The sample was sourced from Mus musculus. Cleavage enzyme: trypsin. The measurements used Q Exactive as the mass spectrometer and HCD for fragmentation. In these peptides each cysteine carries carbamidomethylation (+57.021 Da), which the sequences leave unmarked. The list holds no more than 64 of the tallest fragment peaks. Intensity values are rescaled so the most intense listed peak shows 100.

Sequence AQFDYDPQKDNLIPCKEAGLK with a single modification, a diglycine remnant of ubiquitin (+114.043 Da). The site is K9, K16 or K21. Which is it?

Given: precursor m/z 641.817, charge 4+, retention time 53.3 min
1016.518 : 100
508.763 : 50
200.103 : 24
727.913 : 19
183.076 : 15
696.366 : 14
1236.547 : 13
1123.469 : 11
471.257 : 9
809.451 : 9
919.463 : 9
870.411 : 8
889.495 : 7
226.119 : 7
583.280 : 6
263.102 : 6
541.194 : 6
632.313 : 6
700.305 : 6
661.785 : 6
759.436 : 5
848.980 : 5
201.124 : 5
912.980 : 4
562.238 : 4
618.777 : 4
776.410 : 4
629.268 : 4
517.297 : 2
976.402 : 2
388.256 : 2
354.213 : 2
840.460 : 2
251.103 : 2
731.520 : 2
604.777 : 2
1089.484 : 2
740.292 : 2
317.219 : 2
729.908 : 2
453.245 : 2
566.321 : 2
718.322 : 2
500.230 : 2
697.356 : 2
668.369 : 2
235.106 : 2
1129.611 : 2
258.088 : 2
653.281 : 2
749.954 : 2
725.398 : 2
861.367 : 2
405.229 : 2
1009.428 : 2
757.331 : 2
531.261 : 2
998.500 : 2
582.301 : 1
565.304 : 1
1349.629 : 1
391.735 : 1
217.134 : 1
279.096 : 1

Localization to K16 is in line with y(3) at 317.219, y(4) at 388.256 and y(5) at 517.297; localization to K21 is not. Evidence: y(8) 2+ at 508.763, y(7) at 919.463 and y(8) at 1016.518. Fits K16. Does not fit K9. The residue carrying it is K16: AQFDYDPQKDNLIPCK(+114.04)EAGLK.

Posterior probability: 99%
Peak labels:
183.076	b(2)-NH3
200.103	b(2)
226.119	internal PQ
235.106	internal FD-CO
251.103	internal DY-CO
258.088	internal PC
263.102	internal FD
279.096	internal DY
317.219	y(3)
354.213	internal PQK
388.256	y(4)
471.257	internal KDNL
500.230	internal PCK(+114.04)
508.763	y(8) 2+
517.297	y(5)
541.194	internal FDYD
565.304	y(9) 2+
583.280	internal PQKDN
629.268	internal PCK(+114.04)E
661.785	b(11) 2+
696.366	internal PQKDNL
700.305	internal PCK(+114.04)EA
718.322	b(12) 2+
740.292	b(6)
757.331	internal PCK(+114.04)EAG
759.436	y(6)
912.980	y(15) 2+
919.463	y(7)
998.500	y(8)-H2O
1016.518	y(8)
1129.611	y(9)